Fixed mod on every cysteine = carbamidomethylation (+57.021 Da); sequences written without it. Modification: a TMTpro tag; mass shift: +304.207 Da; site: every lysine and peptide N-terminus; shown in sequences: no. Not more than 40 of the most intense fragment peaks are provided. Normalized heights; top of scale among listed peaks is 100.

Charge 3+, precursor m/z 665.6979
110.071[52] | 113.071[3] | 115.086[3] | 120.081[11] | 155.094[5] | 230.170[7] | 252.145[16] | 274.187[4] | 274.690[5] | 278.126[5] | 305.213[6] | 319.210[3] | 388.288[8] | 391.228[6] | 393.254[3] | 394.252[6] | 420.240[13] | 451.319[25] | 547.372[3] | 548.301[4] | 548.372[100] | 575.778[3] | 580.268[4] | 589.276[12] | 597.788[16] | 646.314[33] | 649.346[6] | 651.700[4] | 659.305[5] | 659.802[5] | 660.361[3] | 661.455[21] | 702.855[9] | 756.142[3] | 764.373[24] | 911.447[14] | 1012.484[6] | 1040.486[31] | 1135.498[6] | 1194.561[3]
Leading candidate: DQTDFEHRIPK isolated at M+1
P(correct): 0.90
Mods: only the fixed ones
Share of listed intensity explained: 68%
Bonds covered: 10 of 10
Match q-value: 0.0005
From protein: ATP-dependent 6-phosphofructokinase, muscle type (PFKM, P08237)
Location: 728-738
Neutral mass: 1994.072 Da (M+1 peak)
Peak labels: y1 at 451.319 | y2 at 548.372 | y2 2+ at 274.690 | y3 at 661.455 | b1 at 420.240 | b2 at 548.301 | b3 at 649.346 | b4 at 764.373 | b5 at 911.447 | b6 at 1040.486 | b7 2+ at 589.276 | b7-H2O 2+ at 580.268 | a6 at 1012.484 | imm H at 110.071 | imm F at 120.081 | cleaved tag at 305.213

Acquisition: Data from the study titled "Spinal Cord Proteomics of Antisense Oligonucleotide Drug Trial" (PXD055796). The sample was sourced from Homo sapiens. Sample details: run type: fraction series; material: spinal cord tissue; extract: high-pH reversed-phase peptide fraction; fraction: 60. The protease here was trypsin. Recorded with HCD fragmentation (instrument: Orbitrap Astral).